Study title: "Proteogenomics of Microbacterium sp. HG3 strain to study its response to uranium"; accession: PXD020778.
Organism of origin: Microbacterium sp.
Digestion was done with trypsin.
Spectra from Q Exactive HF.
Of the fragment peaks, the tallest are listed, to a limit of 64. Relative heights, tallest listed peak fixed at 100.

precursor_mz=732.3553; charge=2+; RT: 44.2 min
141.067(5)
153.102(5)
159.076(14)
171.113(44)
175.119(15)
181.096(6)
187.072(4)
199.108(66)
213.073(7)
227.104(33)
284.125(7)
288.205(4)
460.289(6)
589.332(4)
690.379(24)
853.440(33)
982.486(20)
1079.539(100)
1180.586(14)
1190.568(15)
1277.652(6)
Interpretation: DAPTPEYTEATLR (0.99)
Modifications: none; Molecular formula: C63H98N16O24; Share of listed intensity explained: 91%; Backbone bonds with an ion: 10 of 12; Precursor neutral mass: 1462.696 Da
Peak labels:
141.067(5) (?)
153.102(5) (?)
159.076(14) (a2)
171.113(44) (internal PT-28)
175.119(15) (y1)
181.096(6) (internal PT-18)
187.072(4) (b2)
199.108(66) (internal PT)
213.073(7) (?)
227.104(33) (internal PE)
284.125(7) (b3)
288.205(4) (y2)
460.289(6) (y4)
589.332(4) (y5)
690.379(24) (y6)
853.440(33) (y7)
982.486(20) (y8)
1079.539(100) (y9)
1180.586(14) (y10)
1190.568(15) (?)
1277.652(6) (?)